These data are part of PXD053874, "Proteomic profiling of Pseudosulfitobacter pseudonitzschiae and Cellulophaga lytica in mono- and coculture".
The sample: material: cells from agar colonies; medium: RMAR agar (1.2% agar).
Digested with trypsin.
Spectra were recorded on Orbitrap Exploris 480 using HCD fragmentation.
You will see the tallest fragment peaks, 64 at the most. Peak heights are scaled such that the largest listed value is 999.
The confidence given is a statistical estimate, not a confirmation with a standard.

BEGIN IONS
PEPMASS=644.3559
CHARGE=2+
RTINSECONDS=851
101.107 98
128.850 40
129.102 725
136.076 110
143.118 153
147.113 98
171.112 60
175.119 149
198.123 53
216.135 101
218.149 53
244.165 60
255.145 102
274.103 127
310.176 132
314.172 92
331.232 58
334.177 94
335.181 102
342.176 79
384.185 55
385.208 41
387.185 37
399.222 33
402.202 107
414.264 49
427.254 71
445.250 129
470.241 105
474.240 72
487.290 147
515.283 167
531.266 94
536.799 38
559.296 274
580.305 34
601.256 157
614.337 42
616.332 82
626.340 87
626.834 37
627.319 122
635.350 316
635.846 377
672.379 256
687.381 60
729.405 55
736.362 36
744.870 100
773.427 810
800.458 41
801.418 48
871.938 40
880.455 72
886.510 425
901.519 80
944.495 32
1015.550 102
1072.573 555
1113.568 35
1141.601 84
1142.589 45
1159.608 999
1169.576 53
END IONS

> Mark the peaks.
101.107: a1, 175.119: y1, 198.123: b2-18, 216.135: b2, 255.145: b3-18, 274.103: SGE internal, 384.185: b4-18, 387.185: SGEI internal, 402.202: b4, 445.250: y5, 487.290: a5, 515.283: b5, 559.296: y6, 580.305: y12(2+), 616.332: b6, 635.350: p-18(2+), 635.846: p-17(2+), 672.379: y7, 773.427: y8, 886.510: y9, 1015.550: y10, 1072.573: y11, 1141.601: y12-18, 1142.589: y12-17, 1159.608: y12

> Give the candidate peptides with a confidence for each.
KSGEITLNGAAAR - 99%

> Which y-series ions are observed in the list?
y1, y5, y6, y7, y8, y9, y10, y11 and y12.

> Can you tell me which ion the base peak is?
Peak at m/z 1159.608, assigned y12: the last 12 residues (SGEITLNGAAAR), charge 1+.

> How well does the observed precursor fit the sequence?
Taking 644.3544 as the calculated m/z, the error equals +2.3 ppm.